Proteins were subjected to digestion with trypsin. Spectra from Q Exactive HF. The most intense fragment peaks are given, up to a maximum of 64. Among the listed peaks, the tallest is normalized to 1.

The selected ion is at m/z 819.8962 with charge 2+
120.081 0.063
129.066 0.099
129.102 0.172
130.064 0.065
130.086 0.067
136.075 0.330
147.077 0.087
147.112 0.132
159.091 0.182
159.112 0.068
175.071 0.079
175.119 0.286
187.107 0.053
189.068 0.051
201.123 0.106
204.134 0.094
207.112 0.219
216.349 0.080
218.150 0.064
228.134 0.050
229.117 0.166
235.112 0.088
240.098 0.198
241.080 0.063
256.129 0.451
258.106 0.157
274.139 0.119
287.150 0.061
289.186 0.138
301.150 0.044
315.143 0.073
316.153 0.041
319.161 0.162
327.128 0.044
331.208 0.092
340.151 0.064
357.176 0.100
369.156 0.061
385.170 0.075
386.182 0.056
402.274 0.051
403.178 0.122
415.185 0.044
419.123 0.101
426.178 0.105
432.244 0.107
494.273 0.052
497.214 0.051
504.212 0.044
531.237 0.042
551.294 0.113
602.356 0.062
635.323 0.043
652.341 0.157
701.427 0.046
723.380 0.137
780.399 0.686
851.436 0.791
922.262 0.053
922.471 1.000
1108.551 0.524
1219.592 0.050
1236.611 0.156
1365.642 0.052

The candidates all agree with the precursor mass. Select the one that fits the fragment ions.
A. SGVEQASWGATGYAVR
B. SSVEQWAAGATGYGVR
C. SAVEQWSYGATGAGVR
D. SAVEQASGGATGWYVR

SSVEQWAAGATGYGVR, option B.

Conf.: almost certain
Ion assignments: 922.471 = y10 | 851.436 = y9 | 780.399 = y8 | 1108.551 = y11 | 256.129 = b3-H2O | 136.075 = imm(Y) | 175.119 = y1 | 240.098 = internal-EQ-H2O | 159.091 = imm(W) | 229.117 = internal-VE | 258.106 = internal-EQ | 652.341 = y6 | 1236.611 = y12 | 723.380 = y7 | 403.178 = b4 | 274.139 = b3 | 551.294 = y5 | 201.123 = internal-VE-CO | 357.176 = internal-VEQ | 129.066 = internal-AG | 331.208 = y3 | 147.077 = a2 | 175.071 = b2 | 385.170 = b4-H2O | 315.143 = internal-QW | 159.112 = internal-SV-CO | 287.150 = internal-QW-CO | 386.182 = internal-QWA | 187.107 = internal-SV | 494.273 = y4 | 1365.642 = y13 | 1219.592 = y12-NH3 | 301.150 = internal-AGAT | 531.237 = b5